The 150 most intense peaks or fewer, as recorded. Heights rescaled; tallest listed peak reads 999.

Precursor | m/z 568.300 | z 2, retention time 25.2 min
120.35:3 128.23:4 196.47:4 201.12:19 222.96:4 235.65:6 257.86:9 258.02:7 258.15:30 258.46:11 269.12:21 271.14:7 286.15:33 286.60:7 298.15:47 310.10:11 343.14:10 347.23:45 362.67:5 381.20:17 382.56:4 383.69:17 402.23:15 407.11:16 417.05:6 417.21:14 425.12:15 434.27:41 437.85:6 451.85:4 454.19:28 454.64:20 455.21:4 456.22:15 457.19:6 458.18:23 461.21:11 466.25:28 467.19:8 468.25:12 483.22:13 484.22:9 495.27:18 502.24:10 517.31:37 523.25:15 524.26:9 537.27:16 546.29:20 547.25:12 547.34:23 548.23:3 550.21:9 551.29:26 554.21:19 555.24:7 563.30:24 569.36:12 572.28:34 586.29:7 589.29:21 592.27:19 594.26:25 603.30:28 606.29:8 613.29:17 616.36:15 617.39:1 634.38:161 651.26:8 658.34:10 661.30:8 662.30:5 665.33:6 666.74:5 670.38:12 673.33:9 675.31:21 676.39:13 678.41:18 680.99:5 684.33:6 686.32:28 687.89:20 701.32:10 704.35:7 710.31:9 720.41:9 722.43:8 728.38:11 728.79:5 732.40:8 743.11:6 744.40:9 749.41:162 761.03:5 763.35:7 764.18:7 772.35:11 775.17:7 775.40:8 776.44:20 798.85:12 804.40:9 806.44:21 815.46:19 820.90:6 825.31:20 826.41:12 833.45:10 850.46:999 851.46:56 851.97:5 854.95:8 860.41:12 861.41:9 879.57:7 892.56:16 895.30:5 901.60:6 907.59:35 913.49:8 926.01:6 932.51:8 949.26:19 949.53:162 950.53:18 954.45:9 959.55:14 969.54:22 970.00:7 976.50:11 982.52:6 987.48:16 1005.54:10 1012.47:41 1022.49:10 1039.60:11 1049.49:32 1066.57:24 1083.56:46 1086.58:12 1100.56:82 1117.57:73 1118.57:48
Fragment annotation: 850.46 y8 | 949.53 y9 | 749.41 y7 | 634.38 y6 | 851.46 y8 M+1 | 347.23 y3 | 434.27 y4 | 466.25 y9-H2O++ | 547.34 y5 | 950.53 y9 M+1 | 616.36 y6-H2O | 502.24 b4 | 732.40 y7-NH3 | 932.51 y9-NH3 | 684.33 b6-H2O
Peptide: WVTDSISSLK (0.99)
Modifications: none
Calculated monoisotopic mass: 1134.5921 Da
Matched intensity: 48%
Protein match: Apolipoprotein C-III (APOC3, P27917)
Order not shown by the fragments: S8-K10

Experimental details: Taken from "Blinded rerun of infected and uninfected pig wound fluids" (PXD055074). The analysed material came from Sus scrofa domesticus. Enzyme used for proteolysis: trypsin. These spectra were measured on timsTOF HT.